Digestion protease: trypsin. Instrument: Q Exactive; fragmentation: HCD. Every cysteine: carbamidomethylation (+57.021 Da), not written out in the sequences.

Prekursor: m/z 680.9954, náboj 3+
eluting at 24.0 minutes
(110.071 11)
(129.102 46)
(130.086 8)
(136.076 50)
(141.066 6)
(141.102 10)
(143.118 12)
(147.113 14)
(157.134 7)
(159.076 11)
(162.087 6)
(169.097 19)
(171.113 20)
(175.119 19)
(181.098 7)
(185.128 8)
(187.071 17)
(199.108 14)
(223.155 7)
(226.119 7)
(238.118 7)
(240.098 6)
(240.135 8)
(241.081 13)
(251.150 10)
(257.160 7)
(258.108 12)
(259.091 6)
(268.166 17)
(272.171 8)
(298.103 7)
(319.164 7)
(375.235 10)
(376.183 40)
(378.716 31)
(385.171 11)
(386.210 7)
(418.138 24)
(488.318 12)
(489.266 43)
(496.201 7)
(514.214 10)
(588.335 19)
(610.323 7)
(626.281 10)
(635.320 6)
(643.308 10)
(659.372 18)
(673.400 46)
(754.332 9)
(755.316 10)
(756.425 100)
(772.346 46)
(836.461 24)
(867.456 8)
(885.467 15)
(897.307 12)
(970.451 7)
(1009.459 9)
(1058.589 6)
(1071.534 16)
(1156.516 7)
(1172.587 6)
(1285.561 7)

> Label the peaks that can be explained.
147.113 y1+, 319.164 y3+, 376.183 y4+, 489.266 y5+, 588.335 y6+, 659.372 y7+, 756.425 y8+, 378.716 y8++, 885.467 y9+, 1071.534 y11+, 1172.587 y12+, 635.320 y13++, 257.160 b2+, 643.308 b5+, 772.346 b6+, 970.451 b8+, 1156.516 b10+, 1285.561 b11+, 129.102 y1-H2O+, 130.086 y1-NH3+, 867.456 y9-H2O+, 240.135 b2-NH3+, 626.281 b5-NH3+, 754.332 b6-H2O+, 755.316 b6-NH3+, 1009.459 b9-H2O+, 141.066 int. TG-H2O, 141.102 int. PA-CO, 143.118 int. AV-CO, 159.076 int. TG, 169.097 int. PA, 171.113 int. AV, 181.098 int. PT-H2O, 187.071 int. GE, 199.108 int. PT, 240.098 int. QE-H2O, 241.081 int. EE-H2O, 258.108 int. QE, 259.091 int. EE, 268.166 int. PAV, 385.171 int. EPTG, 514.214 int. PTGEE

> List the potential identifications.
KQEEQEPTGEEPAVLGGDK (99%)

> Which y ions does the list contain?
y1, y3, y4, y5, y6, y7, y8, y9, y11, y12 and y13.